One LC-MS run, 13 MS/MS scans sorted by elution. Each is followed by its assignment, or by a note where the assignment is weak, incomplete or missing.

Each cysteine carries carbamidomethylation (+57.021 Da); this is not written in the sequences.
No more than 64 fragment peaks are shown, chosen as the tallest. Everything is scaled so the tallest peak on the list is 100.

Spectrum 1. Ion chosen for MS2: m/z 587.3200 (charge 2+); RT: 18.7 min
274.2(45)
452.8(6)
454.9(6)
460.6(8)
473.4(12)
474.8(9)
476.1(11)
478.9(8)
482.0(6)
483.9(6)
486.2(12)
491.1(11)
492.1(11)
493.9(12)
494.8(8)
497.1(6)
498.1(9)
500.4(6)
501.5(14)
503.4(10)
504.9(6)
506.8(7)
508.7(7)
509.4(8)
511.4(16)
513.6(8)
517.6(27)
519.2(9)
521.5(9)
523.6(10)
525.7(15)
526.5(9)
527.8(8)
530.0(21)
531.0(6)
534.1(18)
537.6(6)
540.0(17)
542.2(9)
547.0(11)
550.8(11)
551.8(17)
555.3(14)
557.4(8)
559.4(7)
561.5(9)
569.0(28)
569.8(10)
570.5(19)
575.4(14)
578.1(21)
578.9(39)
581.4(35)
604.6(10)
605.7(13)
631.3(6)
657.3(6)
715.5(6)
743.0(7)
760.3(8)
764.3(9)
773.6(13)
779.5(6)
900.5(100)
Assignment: unidentified

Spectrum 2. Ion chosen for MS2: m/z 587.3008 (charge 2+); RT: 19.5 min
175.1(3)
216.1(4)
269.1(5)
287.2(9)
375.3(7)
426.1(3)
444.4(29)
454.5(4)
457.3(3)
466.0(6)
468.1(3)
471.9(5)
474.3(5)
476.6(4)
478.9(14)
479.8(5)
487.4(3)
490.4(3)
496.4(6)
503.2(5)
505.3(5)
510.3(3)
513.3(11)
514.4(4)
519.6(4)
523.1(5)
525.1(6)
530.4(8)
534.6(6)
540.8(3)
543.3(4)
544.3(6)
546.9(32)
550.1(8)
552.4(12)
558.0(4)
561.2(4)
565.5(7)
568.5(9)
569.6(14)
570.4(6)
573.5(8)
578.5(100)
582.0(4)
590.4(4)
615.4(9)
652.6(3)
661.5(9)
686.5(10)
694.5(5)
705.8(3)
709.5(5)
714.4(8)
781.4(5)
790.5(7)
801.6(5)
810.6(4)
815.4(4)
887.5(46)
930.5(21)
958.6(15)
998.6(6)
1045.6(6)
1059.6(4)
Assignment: QSAPEASKPMK (prob. 99%)
Order not shown by the fragments: P9-K11
Peak labels: 375.3: y3 | 503.2: y4 | 590.4: y5 | 661.5: y6 | 790.5: y7 | 887.5: y8 | 444.4: y8^2+ | 958.6: y9 | 1045.6: y10 | 216.1: b2 | 287.2: b3 | 513.3: b5 | 269.1: b3-H2O | 781.4: b8-H2O | 578.5: precursor-H2O^2+ | 514.4: b5 13C

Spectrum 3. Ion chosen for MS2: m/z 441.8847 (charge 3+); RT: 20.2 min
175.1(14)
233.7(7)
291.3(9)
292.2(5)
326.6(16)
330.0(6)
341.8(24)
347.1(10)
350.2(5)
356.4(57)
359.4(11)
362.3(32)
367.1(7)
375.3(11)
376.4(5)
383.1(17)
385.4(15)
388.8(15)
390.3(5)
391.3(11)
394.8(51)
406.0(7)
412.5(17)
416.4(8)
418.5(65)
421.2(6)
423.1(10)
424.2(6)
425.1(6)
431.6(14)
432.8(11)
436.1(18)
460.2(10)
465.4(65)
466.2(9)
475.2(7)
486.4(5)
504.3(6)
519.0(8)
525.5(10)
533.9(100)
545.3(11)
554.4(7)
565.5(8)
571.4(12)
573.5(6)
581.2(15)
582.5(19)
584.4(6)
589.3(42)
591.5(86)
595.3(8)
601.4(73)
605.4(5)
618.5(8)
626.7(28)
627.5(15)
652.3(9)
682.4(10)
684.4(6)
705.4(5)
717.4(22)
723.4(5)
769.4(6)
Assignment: AADHGRDPESLR (prob. 99%)
Order not shown by the fragments: G5-D7, S10-L11
Peak labels: 175.1: y1 | 375.3: y3 | 504.3: y4 | 601.4: y5 | 465.4: y8^2+ | 533.9: y9^2+ | 356.4: y9^3+ | 591.5: y10^2+ | 394.8: y10^3+ | 626.7: y11^2+ | 418.5: y11^3+ | 723.4: b7 | 362.3: b7^2+ | 475.2: b9^2+ | 584.4: y5-NH3 | 436.1: precursor-H2O^3+

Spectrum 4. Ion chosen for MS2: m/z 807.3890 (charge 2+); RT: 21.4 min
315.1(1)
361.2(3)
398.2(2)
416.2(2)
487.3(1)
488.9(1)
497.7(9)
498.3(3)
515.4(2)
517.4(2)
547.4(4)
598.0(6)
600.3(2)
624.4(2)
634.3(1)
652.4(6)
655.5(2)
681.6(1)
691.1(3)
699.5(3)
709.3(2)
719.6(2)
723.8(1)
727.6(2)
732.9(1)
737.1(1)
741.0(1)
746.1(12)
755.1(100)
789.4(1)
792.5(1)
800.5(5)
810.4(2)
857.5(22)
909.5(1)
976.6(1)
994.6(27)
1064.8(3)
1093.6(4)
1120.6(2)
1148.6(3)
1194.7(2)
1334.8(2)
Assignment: not identified

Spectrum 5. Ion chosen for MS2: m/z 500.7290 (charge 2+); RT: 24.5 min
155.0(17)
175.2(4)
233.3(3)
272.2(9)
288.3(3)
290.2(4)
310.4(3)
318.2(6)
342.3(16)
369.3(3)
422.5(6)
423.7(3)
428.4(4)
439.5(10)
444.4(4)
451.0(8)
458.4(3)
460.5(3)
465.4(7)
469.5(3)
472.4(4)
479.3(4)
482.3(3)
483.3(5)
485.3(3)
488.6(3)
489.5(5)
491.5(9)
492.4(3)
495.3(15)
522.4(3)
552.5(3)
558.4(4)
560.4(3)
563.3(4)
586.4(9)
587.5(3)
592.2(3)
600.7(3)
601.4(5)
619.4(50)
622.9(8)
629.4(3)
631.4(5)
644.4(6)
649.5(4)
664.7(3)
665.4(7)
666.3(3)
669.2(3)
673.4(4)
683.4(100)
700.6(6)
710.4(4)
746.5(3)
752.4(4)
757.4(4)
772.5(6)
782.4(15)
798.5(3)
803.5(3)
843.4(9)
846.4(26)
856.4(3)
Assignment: not identified

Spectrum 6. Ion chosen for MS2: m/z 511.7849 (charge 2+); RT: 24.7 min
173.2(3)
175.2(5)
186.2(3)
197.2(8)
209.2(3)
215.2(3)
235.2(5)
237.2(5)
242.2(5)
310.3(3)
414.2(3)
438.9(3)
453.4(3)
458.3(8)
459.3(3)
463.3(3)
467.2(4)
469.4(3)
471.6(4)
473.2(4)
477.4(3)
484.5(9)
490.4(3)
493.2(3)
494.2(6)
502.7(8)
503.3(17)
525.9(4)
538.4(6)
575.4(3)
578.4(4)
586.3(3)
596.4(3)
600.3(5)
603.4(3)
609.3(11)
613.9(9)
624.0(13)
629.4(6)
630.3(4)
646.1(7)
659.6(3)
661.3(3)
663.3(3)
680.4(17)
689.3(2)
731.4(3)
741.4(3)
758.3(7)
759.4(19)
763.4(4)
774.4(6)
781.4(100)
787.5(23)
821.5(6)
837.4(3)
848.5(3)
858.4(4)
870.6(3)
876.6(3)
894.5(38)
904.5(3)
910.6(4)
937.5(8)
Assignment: KITAAFTDR (prob. 95%)
Order not shown by the fragments: F6-D8
Peak labels: 175.2: y1 | 538.4: y4 | 609.3: y5 | 680.4: y6 | 781.4: y7 | 894.5: y8 | 242.2: b2 | 414.2: b4 | 848.5: b8 | 663.3: y6-NH3 | 763.4: y7-H2O | 876.6: y8-H2O | 467.2: b5-H2O | 502.7: precursor-H2O^2+

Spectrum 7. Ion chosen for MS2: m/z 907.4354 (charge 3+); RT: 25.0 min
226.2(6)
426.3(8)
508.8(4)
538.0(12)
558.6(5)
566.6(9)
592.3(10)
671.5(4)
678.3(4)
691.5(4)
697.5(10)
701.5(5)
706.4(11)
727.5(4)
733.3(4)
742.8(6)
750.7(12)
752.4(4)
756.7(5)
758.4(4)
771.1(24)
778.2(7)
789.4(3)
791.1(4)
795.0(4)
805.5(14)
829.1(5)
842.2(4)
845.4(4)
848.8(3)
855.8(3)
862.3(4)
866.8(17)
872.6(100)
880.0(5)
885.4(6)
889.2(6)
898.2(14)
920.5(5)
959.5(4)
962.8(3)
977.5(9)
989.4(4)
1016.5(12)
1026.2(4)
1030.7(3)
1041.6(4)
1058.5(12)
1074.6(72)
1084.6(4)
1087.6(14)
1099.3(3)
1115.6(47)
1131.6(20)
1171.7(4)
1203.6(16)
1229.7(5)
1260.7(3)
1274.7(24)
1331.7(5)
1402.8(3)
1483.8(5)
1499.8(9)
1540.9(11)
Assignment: none found

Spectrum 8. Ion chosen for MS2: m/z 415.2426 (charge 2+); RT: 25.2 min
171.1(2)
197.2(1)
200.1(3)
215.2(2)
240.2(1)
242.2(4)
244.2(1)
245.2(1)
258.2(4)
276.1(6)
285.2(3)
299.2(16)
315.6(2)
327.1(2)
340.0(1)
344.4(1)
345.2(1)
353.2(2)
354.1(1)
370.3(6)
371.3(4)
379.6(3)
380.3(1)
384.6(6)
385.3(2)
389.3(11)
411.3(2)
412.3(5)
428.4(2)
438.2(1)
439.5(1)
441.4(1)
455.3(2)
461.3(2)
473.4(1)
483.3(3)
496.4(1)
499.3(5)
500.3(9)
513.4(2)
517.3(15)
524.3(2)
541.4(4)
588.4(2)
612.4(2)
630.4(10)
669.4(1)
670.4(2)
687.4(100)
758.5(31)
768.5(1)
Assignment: AAGLQIEK (prob. 95%)
Order not shown by the fragments: E7-K8
Peak labels: 276.1: y2 | 389.3: y3 | 517.3: y4 | 630.4: y5 | 687.4: y6 | 758.5: y7 | 200.1: b3 | 258.2: y2-H2O | 499.3: y4-H2O | 500.3: y4-NH3 | 670.4: y6-NH3 | 285.2: a4

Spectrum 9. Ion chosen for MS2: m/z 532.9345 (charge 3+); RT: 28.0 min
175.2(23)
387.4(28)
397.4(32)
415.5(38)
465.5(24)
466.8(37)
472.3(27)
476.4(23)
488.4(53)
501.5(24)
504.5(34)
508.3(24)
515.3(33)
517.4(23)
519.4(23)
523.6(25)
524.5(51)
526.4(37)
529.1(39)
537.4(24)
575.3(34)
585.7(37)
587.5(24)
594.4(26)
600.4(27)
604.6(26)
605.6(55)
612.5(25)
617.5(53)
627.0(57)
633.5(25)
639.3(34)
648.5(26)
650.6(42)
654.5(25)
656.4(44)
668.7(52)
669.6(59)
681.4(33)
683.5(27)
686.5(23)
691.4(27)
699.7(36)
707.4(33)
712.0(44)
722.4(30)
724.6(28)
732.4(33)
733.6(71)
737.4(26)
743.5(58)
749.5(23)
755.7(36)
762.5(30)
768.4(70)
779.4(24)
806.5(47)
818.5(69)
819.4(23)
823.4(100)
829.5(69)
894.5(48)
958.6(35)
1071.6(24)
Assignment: SSDVHIEPDETVIR (prob. 99%)
Order not shown by the fragments: S2-D3, V4-H5, V12-I13
Peak labels: 175.2: y1 | 387.4: y3 | 488.4: y4 | 617.5: y5 | 732.4: y6 | 829.5: y7 | 415.5: y7^2+ | 958.6: y8 | 1071.6: y9 | 654.5: y11^2+ | 755.7: y13^2+ | 526.4: b5 | 639.3: b6 | 768.4: b7 | 600.4: y5-NH3 | 508.3: b5-H2O | 712.0: b13^2+ or y12^2+

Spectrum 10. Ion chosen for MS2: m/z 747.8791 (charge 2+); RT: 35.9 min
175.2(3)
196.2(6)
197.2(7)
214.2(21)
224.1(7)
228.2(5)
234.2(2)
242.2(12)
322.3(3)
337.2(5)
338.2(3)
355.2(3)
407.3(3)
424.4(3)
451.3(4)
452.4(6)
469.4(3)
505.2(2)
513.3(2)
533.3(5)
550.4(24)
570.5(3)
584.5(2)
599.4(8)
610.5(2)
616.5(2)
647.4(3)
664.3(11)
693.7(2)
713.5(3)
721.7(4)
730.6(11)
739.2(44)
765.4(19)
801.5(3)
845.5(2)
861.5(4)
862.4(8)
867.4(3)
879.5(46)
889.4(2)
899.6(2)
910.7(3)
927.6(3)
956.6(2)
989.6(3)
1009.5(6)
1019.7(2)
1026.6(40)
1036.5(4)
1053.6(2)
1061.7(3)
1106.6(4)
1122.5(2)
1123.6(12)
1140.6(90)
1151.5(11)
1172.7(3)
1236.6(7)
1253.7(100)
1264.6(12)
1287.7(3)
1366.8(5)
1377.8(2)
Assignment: no peptide assigned

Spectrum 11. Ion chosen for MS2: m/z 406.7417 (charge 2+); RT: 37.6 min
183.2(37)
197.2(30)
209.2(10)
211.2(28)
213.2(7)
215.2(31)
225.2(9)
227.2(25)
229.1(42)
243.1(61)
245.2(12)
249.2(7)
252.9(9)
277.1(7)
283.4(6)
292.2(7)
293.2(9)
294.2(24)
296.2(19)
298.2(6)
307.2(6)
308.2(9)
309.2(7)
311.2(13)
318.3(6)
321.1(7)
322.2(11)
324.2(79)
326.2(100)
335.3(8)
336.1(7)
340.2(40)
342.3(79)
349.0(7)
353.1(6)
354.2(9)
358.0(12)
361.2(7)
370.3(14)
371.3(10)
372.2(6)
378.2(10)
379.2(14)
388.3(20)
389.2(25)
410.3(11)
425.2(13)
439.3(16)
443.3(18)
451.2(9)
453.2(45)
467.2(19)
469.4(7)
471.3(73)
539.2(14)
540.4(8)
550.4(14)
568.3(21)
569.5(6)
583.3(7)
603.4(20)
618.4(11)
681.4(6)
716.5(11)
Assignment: EIVEPLI (prob. 60%)
Peak labels: 245.2: y2 | 471.3: y4 | 243.1: b2 | 568.3: b5 | 681.4: b6 | 227.2: y2-H2O | 225.2: b2-H2O | 453.2: b4-H2O | 215.2: a2 | 324.2: b3-H2O or y3-H2O | 342.3: y3 or b3 | 569.5: b5 13C

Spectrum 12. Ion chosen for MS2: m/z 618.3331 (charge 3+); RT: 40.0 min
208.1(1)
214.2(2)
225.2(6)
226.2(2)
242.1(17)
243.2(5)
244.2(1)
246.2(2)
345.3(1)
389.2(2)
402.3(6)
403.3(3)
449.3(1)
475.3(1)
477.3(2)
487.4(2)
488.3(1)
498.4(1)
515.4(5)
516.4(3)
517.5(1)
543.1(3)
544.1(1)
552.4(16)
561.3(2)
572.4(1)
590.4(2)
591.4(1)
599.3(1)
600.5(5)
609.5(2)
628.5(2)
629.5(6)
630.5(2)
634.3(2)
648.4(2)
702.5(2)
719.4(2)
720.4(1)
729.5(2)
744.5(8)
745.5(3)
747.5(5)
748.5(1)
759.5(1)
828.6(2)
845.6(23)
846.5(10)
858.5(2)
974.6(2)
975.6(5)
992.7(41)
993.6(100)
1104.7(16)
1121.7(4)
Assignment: no reliable match

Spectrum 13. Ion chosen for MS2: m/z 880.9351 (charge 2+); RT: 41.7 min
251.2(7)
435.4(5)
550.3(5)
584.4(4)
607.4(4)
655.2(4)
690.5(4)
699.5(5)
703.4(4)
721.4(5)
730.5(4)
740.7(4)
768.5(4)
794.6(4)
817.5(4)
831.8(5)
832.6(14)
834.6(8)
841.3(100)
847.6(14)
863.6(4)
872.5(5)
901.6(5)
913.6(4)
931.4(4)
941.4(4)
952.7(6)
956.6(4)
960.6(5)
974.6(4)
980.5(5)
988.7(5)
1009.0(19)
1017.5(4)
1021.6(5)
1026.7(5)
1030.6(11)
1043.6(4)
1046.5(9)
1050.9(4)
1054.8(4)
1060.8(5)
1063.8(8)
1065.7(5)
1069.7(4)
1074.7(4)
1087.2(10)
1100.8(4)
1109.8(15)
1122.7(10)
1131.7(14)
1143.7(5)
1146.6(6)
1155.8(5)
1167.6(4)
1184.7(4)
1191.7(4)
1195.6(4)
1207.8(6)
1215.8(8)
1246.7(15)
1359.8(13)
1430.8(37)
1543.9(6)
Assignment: not identified

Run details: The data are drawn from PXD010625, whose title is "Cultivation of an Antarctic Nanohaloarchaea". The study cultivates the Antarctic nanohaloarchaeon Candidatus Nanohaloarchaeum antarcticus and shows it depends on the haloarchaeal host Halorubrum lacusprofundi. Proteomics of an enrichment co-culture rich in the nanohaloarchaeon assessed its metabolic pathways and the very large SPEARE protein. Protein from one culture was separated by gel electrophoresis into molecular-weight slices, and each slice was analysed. Recorded for this sample: run type: fraction series; organism: Candidatus Nanohaloarchaeum antarcticus with Halorubrum lacusprofundi (enrichment co-culture); material: cells (whole cell protein extract); extract: SDS-PAGE gel slice, in-gel trypsin digest; fraction: gel slice 52-95 kDa. Digest: trypsin. Tandem mass spectra were obtained on Orbitrap Fusion Lumos. The fragment scans are low resolution (about ±0.5 m/z).